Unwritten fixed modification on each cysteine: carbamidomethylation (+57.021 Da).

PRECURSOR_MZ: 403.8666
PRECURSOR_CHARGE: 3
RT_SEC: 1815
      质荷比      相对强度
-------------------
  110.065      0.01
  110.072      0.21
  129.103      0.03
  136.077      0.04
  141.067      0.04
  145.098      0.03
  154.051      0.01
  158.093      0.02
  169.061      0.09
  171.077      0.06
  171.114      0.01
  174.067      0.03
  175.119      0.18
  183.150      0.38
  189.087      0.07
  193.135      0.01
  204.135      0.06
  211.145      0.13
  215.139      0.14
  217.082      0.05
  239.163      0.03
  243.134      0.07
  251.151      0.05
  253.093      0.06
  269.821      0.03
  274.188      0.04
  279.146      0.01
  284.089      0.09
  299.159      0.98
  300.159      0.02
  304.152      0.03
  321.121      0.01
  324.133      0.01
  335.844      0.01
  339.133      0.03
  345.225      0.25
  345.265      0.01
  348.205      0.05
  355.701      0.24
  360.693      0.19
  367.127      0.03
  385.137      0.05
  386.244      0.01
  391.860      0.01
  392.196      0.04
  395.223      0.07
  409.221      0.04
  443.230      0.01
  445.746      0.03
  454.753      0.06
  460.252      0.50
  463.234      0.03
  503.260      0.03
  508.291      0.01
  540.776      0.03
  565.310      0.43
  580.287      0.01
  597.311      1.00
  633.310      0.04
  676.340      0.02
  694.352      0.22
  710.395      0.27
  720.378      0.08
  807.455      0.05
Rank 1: EGDTPLHDAVR
Probability: 99%
Elemental formula: C50H80N16O19
Precursor error: -0.5 ppm
Organism: Homo sapiens
Measured neutral mass: 1208.578 Da
Residues whose order the peaks leave open: G2-D3
Peak labels: 110.072: imm. H | 158.093: y1-17 | 169.061: b2-18 | 171.114: internal AV | 175.119: y1 | 183.150: internal PL-28 | 189.087: internal DT-28 | 211.145: internal PL | 217.082: internal DT | 251.151: internal LH | 253.093: internal HD | 274.188: y2 | 284.089: b3-18 | 299.159: y5^2+ | 324.133: internal HDA | 345.225: y3 | 348.205: internal PLH | 355.701: y6^2+ | 385.137: b4-18 | 395.223: y7-18^2+ | 443.230: y4-17 | 445.746: y8-18^2+ | 454.753: y8^2+ | 460.252: y4 | 463.234: internal PLHD | 503.260: y9-18^2+ | 540.776: y10^2+ | 580.287: y5-17 | 597.311: y5 | 710.395: y6 | 807.455: y7

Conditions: This one is from Homo sapiens. Digested with trypsin. Method used for fragmentation: HCD.